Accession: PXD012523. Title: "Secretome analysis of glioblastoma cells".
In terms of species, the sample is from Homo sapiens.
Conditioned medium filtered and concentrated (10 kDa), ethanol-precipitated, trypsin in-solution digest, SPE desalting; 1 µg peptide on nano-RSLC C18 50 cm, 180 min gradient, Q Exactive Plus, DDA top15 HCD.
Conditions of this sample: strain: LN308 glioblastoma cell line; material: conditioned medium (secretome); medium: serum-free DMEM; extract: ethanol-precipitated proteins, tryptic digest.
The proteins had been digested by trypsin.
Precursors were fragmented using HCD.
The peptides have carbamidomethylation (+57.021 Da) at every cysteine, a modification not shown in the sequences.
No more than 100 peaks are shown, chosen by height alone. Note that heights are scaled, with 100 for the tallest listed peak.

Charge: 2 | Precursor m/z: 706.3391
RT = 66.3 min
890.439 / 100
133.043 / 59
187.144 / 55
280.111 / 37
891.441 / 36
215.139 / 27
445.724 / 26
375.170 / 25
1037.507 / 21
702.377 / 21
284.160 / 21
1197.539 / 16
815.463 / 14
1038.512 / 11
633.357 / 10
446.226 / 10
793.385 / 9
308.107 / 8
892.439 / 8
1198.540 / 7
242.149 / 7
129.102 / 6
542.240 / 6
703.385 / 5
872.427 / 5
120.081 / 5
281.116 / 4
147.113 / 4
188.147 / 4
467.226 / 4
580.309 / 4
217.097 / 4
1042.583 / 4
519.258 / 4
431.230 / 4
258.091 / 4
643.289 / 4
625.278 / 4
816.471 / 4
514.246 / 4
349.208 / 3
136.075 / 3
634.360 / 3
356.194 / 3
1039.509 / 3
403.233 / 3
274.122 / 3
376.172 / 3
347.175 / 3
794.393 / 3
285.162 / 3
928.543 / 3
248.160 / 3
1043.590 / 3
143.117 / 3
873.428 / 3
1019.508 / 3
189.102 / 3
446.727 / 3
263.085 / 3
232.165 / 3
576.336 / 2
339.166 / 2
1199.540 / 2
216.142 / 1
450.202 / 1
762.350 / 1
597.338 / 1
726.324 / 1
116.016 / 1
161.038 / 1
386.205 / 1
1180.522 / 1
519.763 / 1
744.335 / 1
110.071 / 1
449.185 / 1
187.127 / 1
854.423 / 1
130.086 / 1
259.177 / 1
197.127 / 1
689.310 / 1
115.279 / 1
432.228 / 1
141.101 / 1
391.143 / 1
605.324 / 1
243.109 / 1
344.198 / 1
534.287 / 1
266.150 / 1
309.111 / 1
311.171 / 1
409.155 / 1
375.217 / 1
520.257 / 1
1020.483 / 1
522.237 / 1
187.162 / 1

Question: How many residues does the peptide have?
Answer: 13 residues long.

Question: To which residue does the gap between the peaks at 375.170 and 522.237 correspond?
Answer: The gap comes to 147.067. The residue that fits is phenylalanine (F), residue mass 147.068.

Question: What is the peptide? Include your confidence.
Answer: TLCFPCGGGLTTK (confident, 99%)

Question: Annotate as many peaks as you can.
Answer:
| m/z | ion |
|---|---|
| 120.081 | imm. F |
| 129.102 | y1-H2O |
| 130.086 | y1-NH3 |
| 133.043 | imm. C(cam) |
| 147.113 | y1 |
| 187.144 | a2 |
| 188.147 | a2 isotope |
| 197.127 | b2-H2O |
| 215.139 | b2 |
| 216.142 | b2 isotope |
| 248.160 | y2 |
| 258.091 | internal PC |
| 274.122 | internal LC |
| 280.111 | internal CF-CO |
| 281.116 | internal CF-CO isotope |
| 308.107 | internal CF |
| 309.111 | internal CF isotope |
| 347.175 | a3 |
| 349.208 | y3 |
| 375.170 | b3 |
| 376.172 | b3 isotope |
| 445.724 | y9++ |
| 446.226 | y9++ isotope |
| 446.727 | y9++ 2nd isotope |
| 519.258 | y10++ |
| 519.763 | y10++ isotope |
| 522.237 | b4 |
| 542.240 | internal PCGGGL |
| 576.336 | y6 |
| 633.357 | y7 |
| 634.360 | y7 isotope |
| 793.385 | y8 |
| 794.393 | y8 isotope |
| 872.427 | y9-H2O |
| 873.428 | y9-H2O isotope |
| 890.439 | y9 |
| 891.441 | y9 isotope |
| 892.439 | y9 2nd isotope |
| 1020.483 | y10-NH3 |
| 1037.507 | y10 |
| 1038.512 | y10 isotope |
| 1039.509 | y10 2nd isotope |
| 1180.522 | y11-NH3 |
| 1197.539 | y11 |
| 1198.540 | y11 isotope |
| 1199.540 | y11 2nd isotope |

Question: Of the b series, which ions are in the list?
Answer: b2, b3 and b4.

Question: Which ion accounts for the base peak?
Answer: Identity of m/z 890.439: y9 - the last 9 residues (PCGGGLTTK), charge 1+.

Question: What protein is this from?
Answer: Signal peptide, CUB and EGF-like domain-containing protein 3 (SCUBE3, Q8IX30), residues 721 to 733.